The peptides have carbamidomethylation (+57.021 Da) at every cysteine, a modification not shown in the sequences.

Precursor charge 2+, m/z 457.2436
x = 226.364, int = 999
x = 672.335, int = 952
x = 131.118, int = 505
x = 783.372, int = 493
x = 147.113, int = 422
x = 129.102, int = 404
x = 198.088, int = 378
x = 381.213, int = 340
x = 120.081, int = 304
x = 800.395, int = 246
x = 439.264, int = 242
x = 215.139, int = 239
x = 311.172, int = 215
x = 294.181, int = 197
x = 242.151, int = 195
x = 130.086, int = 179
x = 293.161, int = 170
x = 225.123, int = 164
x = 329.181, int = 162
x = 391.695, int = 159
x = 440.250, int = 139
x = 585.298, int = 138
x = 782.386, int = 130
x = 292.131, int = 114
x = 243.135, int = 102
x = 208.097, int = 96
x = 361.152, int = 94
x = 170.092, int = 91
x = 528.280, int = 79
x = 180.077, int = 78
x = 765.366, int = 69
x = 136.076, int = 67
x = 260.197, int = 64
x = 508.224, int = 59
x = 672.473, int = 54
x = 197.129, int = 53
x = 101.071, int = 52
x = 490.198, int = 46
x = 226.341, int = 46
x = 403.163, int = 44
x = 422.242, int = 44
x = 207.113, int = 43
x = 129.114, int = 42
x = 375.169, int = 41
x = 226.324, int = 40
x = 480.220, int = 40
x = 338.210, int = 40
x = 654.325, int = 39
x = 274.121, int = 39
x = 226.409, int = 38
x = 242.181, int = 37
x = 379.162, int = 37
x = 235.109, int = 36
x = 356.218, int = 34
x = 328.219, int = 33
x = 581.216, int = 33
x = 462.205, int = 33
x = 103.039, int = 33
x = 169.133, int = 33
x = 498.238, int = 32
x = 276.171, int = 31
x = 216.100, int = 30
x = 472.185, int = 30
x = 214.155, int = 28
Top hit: IQSGFSFK
Posterior probability: 0.99
Calculated monoisotopic mass: 912.4705 Da; Precursor mass error: +2.3 ppm; Backbone bonds with an ion: 7 of 7; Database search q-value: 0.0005; Protein: Regulator of microtubule dynamics protein 3 (RMDN3, Q96TC7); Organism: Homo sapiens; Observed mass: 912.473 Da; Order taken from the database: none
Marked peaks:
101.071 imm Q
120.081 imm F
129.102 y(1)-H2O
130.086 y(1)-NH3
147.113 y(1)
198.088 QS-H2O internal
207.113 FS-CO internal
214.155 a(2)
216.100 QS internal
225.123 b(2)-NH3
235.109 FS internal
242.151 b(2)
274.121 SGF-H2O internal
276.171 y(2)-H2O
292.131 SGF internal
294.181 y(2)
311.172 b(3)-H2O
329.181 b(3)
379.162 SGFS internal
381.213 y(3)
391.695 y(7)-H2O(2+)
528.280 y(4)
585.298 y(5)
654.325 y(6)-H2O
672.335 y(6)
782.386 y(7)-H2O
783.372 y(7)-NH3
800.395 y(7)

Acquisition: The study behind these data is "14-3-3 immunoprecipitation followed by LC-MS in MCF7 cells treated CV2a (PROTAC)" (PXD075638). The sample was obtained from Homo sapiens. The protease here was trypsin. These are HCD spectra acquired on Orbitrap Exploris 480.